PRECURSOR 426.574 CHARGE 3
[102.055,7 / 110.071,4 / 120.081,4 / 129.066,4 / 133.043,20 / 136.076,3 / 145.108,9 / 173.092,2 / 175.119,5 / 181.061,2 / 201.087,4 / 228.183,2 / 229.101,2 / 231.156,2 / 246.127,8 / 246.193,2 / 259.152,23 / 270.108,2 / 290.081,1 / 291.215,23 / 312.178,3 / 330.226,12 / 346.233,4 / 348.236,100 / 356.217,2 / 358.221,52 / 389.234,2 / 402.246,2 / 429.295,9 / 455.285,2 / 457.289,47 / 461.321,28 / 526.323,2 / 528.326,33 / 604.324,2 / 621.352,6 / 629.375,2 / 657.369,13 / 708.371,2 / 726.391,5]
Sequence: [+144.1021]-NVVAEC[+57.0215]LGK[+144.1021]
Confidence in the match: confident
Other contenders: n/a
Observed mass: 1276.700 Da
Fragment matches:
ion	m/z
y2	348.236
b2	358.221
b3	457.289
b4	528.326
y3	461.321
y1	291.215
b1	259.152
imm(C(cam))	133.043
b5	657.369
a2	330.226
whole tag	145.108
a3	429.295
imm(E)	102.055
y4	621.352
AE internal	201.087
a5	629.375
AE-CO internal	173.092
y4-NH3	604.324
a1	231.156
EC[+57.0215] internal	290.081

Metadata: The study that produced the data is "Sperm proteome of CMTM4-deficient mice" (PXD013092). The material is from Mus musculus. Sample conditions: material: sperm; itraq mix: Cmtm4 knockout and wild type. Enzymatic digestion was performed using trypsin. Spectra were acquired on Q Exactive.